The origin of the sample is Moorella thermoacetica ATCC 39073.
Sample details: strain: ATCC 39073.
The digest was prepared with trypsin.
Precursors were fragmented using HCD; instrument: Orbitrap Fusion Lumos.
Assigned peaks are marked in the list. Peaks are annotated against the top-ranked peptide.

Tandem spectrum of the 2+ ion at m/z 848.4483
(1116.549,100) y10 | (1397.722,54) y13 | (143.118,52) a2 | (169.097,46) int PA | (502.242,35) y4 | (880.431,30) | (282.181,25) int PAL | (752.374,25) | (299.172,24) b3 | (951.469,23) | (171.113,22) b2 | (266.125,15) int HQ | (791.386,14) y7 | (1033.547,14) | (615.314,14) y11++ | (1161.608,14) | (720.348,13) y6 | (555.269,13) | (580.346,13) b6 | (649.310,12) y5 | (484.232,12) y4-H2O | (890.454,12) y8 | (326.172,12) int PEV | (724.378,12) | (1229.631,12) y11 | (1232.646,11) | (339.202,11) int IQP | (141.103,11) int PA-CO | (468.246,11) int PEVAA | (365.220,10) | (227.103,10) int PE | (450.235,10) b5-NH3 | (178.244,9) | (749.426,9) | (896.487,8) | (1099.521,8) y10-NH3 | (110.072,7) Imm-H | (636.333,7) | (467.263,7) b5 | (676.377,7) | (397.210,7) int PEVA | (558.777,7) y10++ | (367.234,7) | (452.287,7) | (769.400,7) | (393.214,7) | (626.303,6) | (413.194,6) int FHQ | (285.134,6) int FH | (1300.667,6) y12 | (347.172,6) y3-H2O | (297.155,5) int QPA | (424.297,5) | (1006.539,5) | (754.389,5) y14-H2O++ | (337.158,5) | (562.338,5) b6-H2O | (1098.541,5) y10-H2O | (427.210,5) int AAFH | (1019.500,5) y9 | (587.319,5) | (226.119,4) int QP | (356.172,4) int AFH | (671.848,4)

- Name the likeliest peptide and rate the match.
  GIQPALPEVAAFHQAF (0.99)

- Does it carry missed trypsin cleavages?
  Missed cleavages: none.

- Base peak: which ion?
  Peak at m/z 1116.549, assigned y10: the last 10 residues (PEVAAFHQAF), charge 1+.